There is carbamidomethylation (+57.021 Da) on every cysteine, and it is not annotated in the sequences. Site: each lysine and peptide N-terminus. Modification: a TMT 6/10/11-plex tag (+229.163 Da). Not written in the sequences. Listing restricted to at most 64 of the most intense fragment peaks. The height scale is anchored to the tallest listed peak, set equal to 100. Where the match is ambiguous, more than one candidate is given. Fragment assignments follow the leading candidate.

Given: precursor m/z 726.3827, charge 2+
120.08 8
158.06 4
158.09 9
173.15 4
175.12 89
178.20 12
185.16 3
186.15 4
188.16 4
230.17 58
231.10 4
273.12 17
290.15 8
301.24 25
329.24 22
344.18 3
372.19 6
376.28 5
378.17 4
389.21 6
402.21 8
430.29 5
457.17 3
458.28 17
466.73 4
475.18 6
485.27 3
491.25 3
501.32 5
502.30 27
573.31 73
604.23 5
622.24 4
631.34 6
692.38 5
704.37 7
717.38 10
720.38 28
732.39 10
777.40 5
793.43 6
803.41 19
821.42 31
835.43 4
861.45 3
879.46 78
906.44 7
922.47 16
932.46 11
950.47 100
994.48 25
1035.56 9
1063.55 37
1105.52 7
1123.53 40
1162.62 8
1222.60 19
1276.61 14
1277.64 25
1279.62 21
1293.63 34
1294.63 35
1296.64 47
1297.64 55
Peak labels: 175.12 -> y1, 290.15 -> y2, 389.21 -> y3, 502.30 -> y4, 631.34 -> y5, 732.39 -> y6, 879.46 -> y7, 994.48 -> y8, 1123.53 -> y9, 329.24 -> b1, 458.28 -> b2, 573.31 -> b3, 720.38 -> b4, 821.42 -> b5, 950.47 -> b6, 1063.55 -> b7, 1162.62 -> b8, 1277.64 -> b9, 158.09 -> y1-NH3, 273.12 -> y2-NH3, 372.19 -> y3-NH3, 485.27 -> y4-NH3, 861.45 -> y7-H2O, 1105.52 -> y9-H2O, 803.41 -> b5-H2O, 932.46 -> b6-H2O, 301.24 -> a1, 430.29 -> a2, 692.38 -> a4, 793.43 -> a5, 922.47 -> a6, 1035.56 -> a7, 717.38 -> precursor-H2O²⁺, 231.10 -> int TE, 344.18 -> int TEL, 378.17 -> int FTE, 491.25 -> int FTEL, 120.08 -> immonium F, 230.17 -> intact tag
First choice: VEDFTELVDR (confidence 99%)
Intensity explained: 73% | Bonds covered: 9 of 9 | Residues whose order the peaks leave open: none

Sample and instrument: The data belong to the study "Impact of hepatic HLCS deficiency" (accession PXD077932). organism=Mus musculus. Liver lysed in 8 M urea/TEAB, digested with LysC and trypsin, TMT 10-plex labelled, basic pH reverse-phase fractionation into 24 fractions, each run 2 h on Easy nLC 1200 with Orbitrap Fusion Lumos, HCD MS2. Recorded for this sample: run type: fraction series; material: liver; genotype: Hlcs floxed; time: 24 h fasted; tmt mix: eGFP-injected control and iCre-injected Hlcs liver knockout; fraction: 18. The protein sample was treated with trypsin for digestion. Instrument: Orbitrap Fusion Lumos (fragmentation by HCD).